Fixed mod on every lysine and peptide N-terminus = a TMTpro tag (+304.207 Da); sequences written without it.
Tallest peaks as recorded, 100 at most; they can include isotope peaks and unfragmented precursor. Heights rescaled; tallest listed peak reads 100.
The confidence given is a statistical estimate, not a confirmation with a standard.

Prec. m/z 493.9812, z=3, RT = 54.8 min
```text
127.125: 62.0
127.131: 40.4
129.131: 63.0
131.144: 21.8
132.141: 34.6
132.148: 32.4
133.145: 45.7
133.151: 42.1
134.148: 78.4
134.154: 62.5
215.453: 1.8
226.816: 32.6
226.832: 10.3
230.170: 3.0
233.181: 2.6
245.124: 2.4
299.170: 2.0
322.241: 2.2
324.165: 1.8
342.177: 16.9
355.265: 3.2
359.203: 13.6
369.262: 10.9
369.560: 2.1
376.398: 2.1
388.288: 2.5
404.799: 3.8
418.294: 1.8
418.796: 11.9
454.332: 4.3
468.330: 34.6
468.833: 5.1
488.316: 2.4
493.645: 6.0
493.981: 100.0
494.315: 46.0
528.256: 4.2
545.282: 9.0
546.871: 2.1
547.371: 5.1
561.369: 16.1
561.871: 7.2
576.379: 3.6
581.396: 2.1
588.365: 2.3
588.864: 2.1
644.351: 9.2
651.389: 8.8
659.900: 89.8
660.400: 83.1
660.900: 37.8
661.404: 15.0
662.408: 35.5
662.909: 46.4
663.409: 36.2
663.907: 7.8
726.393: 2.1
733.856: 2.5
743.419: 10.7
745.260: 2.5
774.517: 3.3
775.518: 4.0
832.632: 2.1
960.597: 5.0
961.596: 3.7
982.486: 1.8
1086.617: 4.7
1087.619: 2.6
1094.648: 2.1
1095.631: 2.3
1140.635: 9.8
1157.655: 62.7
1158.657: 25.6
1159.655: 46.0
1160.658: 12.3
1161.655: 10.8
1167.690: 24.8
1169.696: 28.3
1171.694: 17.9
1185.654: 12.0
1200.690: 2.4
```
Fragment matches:
y3+ 359.203
y4+ 545.282
y5+ 644.351
y6+ 743.419
b1++ 369.262
b2++ 418.796
b3++ 468.330
b4++ 561.369
y2-NH3+ 245.124
y3-NH3+ 342.177
y4-NH3+ 528.256
y6-NH3+ 726.393
parent+++ 493.981
tag reporter 127.125
tag reporter 127.131
tag reporter 129.131
tag reporter 131.144
tag reporter 132.141
tag reporter 132.148
tag reporter 133.145
tag reporter 133.151
tag reporter 134.148
tag reporter 134.154
b3++ M+1 468.833
parent+++ M+1 494.315
b4++ M+1 561.871
Proposed peptide: KVVWPSR (98%)
Formula: C57[13C]14H116N14[15N]4O15
Theoretical neutral mass: 1478.9219 Da
Mass error: -0.1 ppm
Bonds covered: 4 of 6
Protein match: Protein translocase subunit SecE (secE, Q6MJ01)
Position in protein: 82-88

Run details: The sample under study is from Bdellovibrio bacteriovorus HD100. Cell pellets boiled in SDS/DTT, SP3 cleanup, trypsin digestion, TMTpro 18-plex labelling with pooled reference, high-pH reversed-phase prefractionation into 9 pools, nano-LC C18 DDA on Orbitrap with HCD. The sample: strain: HD100 and K-12 MG1655; material: cell pellet; genotype: wild type; medium: Ca/HEPES buffer. The enzyme used for digestion was trypsin. Measurements were performed with Orbitrap Fusion Lumos as the instrument.